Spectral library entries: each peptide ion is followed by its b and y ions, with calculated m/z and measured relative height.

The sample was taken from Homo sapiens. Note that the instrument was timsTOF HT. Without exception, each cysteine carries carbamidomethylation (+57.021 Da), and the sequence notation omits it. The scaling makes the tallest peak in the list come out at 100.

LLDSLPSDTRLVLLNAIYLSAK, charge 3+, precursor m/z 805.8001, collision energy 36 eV
    218.150   6 y2
    227.175   6 b2
    291.168   1 y5 2+
    305.182   2 y3
    342.202   25 b3
    383.229   9 y7 2+
    418.266   8 y4
    429.234   26 b4
    440.250   4 y8 2+
    496.792   4 y9 2+
    542.318   8 b5
    549.793   5 b10 2+
    553.334   5 y10 2+
    581.329   7 y5
    606.335   4 b11 2+
    639.371   6 b6
    655.869   9 b12 2+
    694.413   9 y6
    712.411   4 b13 2+
    726.403   3 b7
    737.461   5 y13 2+
    765.451   5 y7
    768.953   2 b14 2+
    787.985   17 y14 2+
    825.975   3 b15 2+
    841.430   3 b8
    845.499   4 y15 2+
    861.493   2 b16 2+
    879.493   7 y8
    889.015   3 y16 2+
    918.035   7 b17 2+
    937.541   100 y17 2+
    992.578   5 y9
    994.083   21 y18 2+
    999.567   3 b18 2+
    1037.599   20 y19 2+
    1095.112   44 y20 2+
    1098.579   2 b10
    1105.662   4 y10
    1151.654   12 y21 2+
    1204.730   2 y11
    1211.663   4 b11
    1310.731   2 b12
    1536.900   2 b14

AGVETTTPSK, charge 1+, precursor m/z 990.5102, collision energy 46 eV
    234.145   61 y2
    331.198   70 y3
    357.177   71 b4
    432.245   52 y4
    458.225   100 b5
    533.293   57 y5
    559.272   49 b6
    634.341   87 y6
    660.320   44 b7
    763.383   37 y7

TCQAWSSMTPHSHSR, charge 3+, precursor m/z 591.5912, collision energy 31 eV
    262.086   60 b2
    312.154   99 y5 2+
    360.680   44 y6 2+
    390.144   46 b3
    399.210   64 y3
    461.181   39 b4
    486.242   73 y4
    520.241   47 y9 2+
    563.757   100 y10 2+
    623.301   17 y5
    656.796   28 y11 2+
    692.315   56 y12 2+
    720.354   91 y6
    756.344   60 y13 2+
    821.401   51 y7
    952.442   60 y8
    1039.474   32 y9
    1126.506   34 y10

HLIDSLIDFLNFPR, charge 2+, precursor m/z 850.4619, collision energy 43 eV
    251.150   100 b2
    364.234   58 b3
    479.261   53 b4
    792.461   39 b7
    793.436   36 y6
    907.488   58 b8
    908.462   65 y7
    1134.631   65 y9
    1221.663   46 y10
    1336.690   32 y11
    1449.774   70 y12

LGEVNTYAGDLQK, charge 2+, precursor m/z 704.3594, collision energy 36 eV
    275.171   23 y2
    300.155   65 b3
    388.255   22 y3
    399.224   42 b4
    503.282   16 y4
    513.267   18 b5
    560.304   70 y5
    614.314   19 b6
    631.341   87 y6
    777.378   26 b7
    794.404   100 y7
    848.415   13 b8
    895.452   46 y8
    905.436   9 b9
    1009.495   94 y9
    1020.463   12 b10
    1108.563   44 y10
    1133.547   5 b11
    1237.606   7 y11
    1261.606   10 b12
    1294.627   23 y12

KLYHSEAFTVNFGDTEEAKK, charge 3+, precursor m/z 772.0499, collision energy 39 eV
    242.186   23 b2
    275.208   18 y2
    346.245   13 y3
    353.193   9 y6 2+
    379.695   15 b6 2+
    405.250   16 b3
    410.706   11 y7 2+
    415.214   17 b7 2+
    439.217   21 y8 2+
    475.287   21 y4
    488.748   38 b8 2+
    512.751   50 y9 2+
    539.272   28 b9 2+
    542.309   25 b4
    569.772   15 y10 2+
    588.806   69 b10 2+
    604.330   29 y5
    619.307   22 y11 2+
    629.341   13 b5
    645.828   42 b11 2+
    669.830   19 y12 2+
    705.378   47 y6
    719.362   53 b12 2+
    747.872   22 b13 2+
    758.383   21 b6
    778.883   28 y14 2+
    805.386   15 b14 2+
    820.405   57 y7
    829.420   34 b7
    843.404   12 y15 2+
    855.910   18 b15 2+
    877.426   100 y8
    886.921   21 y16 2+
    920.431   18 b16 2+
    955.450   21 y17 2+
    976.489   39 b8
    984.952   16 b17 2+
    1024.495   61 y9
    1036.982   22 y18 2+
    1077.536   77 b9
    1084.518   15 b19 2+
    1093.524   16 y19 2+
    1138.537   81 y10
    1176.605   19 b10
    1237.606   29 y11
    1290.648   12 b11
    1338.654   18 y12

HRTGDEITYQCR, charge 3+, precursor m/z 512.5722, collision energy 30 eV
    284.135   43 b5 2+
    335.150   16 y2
    348.657   51 b6 2+
    405.199   19 b7 2+
    463.208   39 y3
    567.263   29 b5
    626.271   78 y4
    696.306   76 b6
    727.319   100 y5
    809.390   20 b7
    840.403   36 y6
    910.438   32 b8

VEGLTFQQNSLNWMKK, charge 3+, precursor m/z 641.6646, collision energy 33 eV
    275.208   32 y2
    286.140   41 b3
    406.248   25 y3
    500.271   44 b5
    574.798   20 y9 2+
    592.328   80 y4
    638.827   15 y10 2+
    647.340   38 b6
    706.370   39 y5
    712.361   21 y11 2+
    762.885   47 y12 2+
    819.427   46 y13 2+
    819.455   22 y6
    847.938   29 y14 2+
    903.457   30 b8
    906.487   32 y7
    912.459   100 y15 2+
    1020.530   20 y8
    1148.588   21 y9
    1276.647   28 y10

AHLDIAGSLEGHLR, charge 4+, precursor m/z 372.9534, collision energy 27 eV
    209.103   56 b2
    322.187   14 b3
    425.262   52 y3
    437.214   34 b4
    482.283   32 y4
    550.298   65 b5
    611.326   100 y5
    724.410   24 y6

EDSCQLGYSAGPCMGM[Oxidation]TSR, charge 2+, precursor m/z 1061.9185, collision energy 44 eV
    567.255   100 y5
    790.304   63 b7
    858.327   86 y7
    953.367   51 b8
    955.379   46 y8
    1083.438   39 y10
    1170.470   55 y11
    1390.555   44 y13

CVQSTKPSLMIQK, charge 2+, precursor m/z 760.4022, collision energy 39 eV
    260.106   35 b2
    275.171   33 y2
    388.165   100 b3
    388.255   89 y3
    519.296   71 y4
    576.245   87 b5
    816.465   79 y7
    944.560   47 y8
    1001.508   33 b9
    1045.607   31 y9
    1132.549   55 b10
    1132.639   52 y10
    1245.633   38 b11
    1260.698   52 y11

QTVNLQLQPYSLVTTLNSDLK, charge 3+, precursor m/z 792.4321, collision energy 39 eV
    230.114   33 b2
    329.182   15 b3
    375.224   16 y3
    443.225   17 b4
    462.256   11 y4
    556.309   40 b5
    576.299   48 y5
    684.367   27 b6
    689.383   25 y6
    725.893   32 y13 2+
    790.430   35 y7
    797.452   29 b7
    891.478   100 y8
    910.494   15 y16 2+
    925.510   18 b8
    990.547   39 y9
    1022.563   16 b9
    1103.631   32 y10
    1185.626   11 b10
    1190.663   48 y11
    1272.658   10 b11
    1353.726   28 y12
    1450.779   21 y13

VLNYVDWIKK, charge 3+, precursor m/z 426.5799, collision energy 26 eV
    275.208   54 y2
    327.203   29 b3
    388.292   34 y3
    490.266   28 b4
    533.290   58 y8 2+
    574.371   26 y4
    589.832   23 y9 2+
    689.398   100 y5
    788.466   58 y6
    890.441   32 b7
    951.530   57 y7
    1065.573   34 y8